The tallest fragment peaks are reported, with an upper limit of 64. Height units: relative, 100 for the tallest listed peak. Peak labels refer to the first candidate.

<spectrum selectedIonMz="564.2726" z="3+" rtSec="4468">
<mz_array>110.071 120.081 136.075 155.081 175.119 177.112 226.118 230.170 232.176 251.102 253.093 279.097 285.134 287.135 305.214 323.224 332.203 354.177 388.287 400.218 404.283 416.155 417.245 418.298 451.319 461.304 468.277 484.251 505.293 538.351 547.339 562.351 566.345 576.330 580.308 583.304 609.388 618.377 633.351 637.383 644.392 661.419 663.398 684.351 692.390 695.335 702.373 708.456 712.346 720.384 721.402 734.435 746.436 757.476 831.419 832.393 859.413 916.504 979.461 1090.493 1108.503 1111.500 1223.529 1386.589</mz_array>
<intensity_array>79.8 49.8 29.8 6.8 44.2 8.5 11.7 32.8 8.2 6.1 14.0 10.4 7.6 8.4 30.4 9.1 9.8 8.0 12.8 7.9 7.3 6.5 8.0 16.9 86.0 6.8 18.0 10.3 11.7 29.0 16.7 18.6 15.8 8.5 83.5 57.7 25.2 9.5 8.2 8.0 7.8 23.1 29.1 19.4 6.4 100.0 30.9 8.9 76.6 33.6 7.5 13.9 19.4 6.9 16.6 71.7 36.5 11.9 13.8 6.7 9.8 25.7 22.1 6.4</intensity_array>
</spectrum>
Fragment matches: 175.119 y1 +R | 417.245 y3 +LE | 580.308 y4 +Y | 695.335 y5 +D | 832.393 y6 +H | 979.461 y7 +F | 1108.503 y8 +E | 1223.529 y9 +D | 468.277 b1 +[TMTpro]-Y | 583.304 b2 +D | 712.346 b3 +E | 859.413 b4 +F | 1111.500 b6 +HD | 287.135 y2-NH3 | 400.218 y3-NH3 | 1090.493 y8-H2O | 684.351 a3 | 831.419 a4 | 251.102 int. DY-CO | 253.093 int. HD | 279.097 int. DY | 285.134 int. FH | 416.155 int. HDY | 110.071 Imm-H | 120.081 Imm-F | 136.075 Imm-Y | 305.214 tag ion
Proposed peptides:
- [TMTpro]-YDEFHDYLER - 99%
Modified residues: a TMTpro tag on the N-terminus | Elemental formula: C71[13C]7H108N16[15N]2O24 | Monoisotopic mass: 1689.7959 Da | Matched intensity: 59% | From protein: Ubiquitin carboxyl-terminal hydrolase 47 (Usp47, Q8BY87) | Protein positions: 661-670 | Order not shown by the fragments: L8-E9

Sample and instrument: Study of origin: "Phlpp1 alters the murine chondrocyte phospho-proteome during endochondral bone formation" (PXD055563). Species of origin: Mus musculus. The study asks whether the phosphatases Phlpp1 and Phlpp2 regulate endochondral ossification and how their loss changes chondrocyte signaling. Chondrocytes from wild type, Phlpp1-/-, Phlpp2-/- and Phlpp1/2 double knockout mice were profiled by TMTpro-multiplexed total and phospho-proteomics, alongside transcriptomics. Experimental condition: material: chondrocytes; extract: total protein (unenriched); fraction: 02. Enzyme used for proteolysis: trypsin. Mass spectrometer: Orbitrap Fusion Lumos.